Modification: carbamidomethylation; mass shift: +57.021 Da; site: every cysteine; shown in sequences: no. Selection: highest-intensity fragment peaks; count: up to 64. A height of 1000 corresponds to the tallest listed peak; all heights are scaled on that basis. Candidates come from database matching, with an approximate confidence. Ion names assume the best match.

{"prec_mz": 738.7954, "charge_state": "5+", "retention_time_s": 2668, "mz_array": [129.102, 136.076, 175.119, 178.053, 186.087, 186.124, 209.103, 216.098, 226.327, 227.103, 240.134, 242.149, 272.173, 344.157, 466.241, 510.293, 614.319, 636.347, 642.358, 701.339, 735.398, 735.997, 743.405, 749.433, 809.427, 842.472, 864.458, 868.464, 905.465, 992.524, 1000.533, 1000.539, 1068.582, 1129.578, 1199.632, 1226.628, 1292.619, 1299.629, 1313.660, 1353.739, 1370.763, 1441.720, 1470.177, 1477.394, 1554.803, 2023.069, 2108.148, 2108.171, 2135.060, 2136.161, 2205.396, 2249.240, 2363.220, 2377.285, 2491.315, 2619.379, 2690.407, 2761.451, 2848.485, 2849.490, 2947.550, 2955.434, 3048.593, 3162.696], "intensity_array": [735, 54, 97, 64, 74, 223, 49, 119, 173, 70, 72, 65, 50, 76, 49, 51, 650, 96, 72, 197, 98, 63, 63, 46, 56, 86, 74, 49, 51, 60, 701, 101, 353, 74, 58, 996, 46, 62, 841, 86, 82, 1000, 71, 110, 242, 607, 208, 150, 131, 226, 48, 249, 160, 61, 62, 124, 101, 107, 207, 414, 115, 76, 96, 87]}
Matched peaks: 175.119 (y1); 272.173 (y2); 1000.533 (y9); 1129.578 (y10); 1226.628 (y11); 1313.660 (y12); 1441.720 (y13); 1554.803 (y14); 2363.220 (y22); 2491.315 (y23); 2619.379 (y24); 2761.451 (y26); 2848.485 (y27); 2947.550 (y28); 3048.593 (y29); 186.124 (b2); 642.358 (b6); 743.405 (b7); 842.472 (b8); 1000.539 (b10); 1199.632 (b12); 2023.069 (b20); 2136.161 (b21); 1068.582 (b21(2+)); 2249.240 (b22); 2377.285 (b23); 2690.407 (b26); 2108.148 (a21); 216.098 (int. SQ); 227.103 (int. PE); 242.149 (int. QL); 344.157 (int. SQQ); 136.076 (Y immonium); 2849.490 (y27+i)
Likeliest peptide: GKSQQLTVSAAQKPRPSSGNLLQSPEPSYGPARPR (prob. 0.99)
Mods: none | Chemical formula: C158H261N51O51 | Precursor mass error: +0.2 ppm | Bonds covered: 18 of 34 | Protein match: Ras/Rap GTPase-activating protein SynGAP (Syngap1, Q9QUH6) | Species: Rattus norvegicus | Observed mass: 3688.941 Da

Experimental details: Sample: Rattus norvegicus. Visual cortex homogenized in 8 M urea, reduced, alkylated, trypsin digested, C18 cleanup; nanoLC on PepMap Neo C18 with Orbitrap Exploris 480, positive mode, DDA (90 min gradient) and DIA (60 min, variable 8 m/z windows). Recorded for this sample: strain: Brown Norway; material: visual cortex; treatment: orchiectomy. The protease here was trypsin. The experiment used Orbitrap Exploris 480 as its mass spectrometer.